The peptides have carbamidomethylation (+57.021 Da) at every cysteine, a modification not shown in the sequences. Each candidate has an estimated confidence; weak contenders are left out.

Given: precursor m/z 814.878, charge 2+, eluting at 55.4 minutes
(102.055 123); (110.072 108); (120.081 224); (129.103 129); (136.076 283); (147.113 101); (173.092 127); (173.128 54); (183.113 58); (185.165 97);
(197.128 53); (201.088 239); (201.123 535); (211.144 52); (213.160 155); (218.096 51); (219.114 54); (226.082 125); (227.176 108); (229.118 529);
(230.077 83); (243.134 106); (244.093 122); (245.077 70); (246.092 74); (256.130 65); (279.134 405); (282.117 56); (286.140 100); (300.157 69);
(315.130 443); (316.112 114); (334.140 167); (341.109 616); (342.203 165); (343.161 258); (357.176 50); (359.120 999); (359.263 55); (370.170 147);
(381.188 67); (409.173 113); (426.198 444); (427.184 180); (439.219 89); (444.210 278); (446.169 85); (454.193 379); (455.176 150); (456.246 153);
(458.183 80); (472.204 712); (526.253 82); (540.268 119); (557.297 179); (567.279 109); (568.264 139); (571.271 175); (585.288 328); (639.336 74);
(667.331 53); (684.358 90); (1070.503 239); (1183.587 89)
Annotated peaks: 315.130 [b3], 136.076 [Y immonium], 1070.503 [y9], 201.088 [b2], 129.103 [y1-H2O], 173.092 [a2], 102.055 [E immonium], 147.113 [y1], 1183.587 [y10], 446.169 [b4], 359.263 [y3]
Call: AENMIGCAMYELVK
Confidence: likely
Observed mass: 1627.741 Da

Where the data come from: Sample: Saccharomyces cerevisiae. Sample conditions: material: affinity-purified protein complexes from cell lysate; medium: YPD rich medium; time: grown to OD600 1.0; extract: anti-FLAG or IgG bead affinity purification, on-bead trypsin digest. Digestion was done with trypsin. How were the spectra acquired? On Q Exactive HF, using HCD.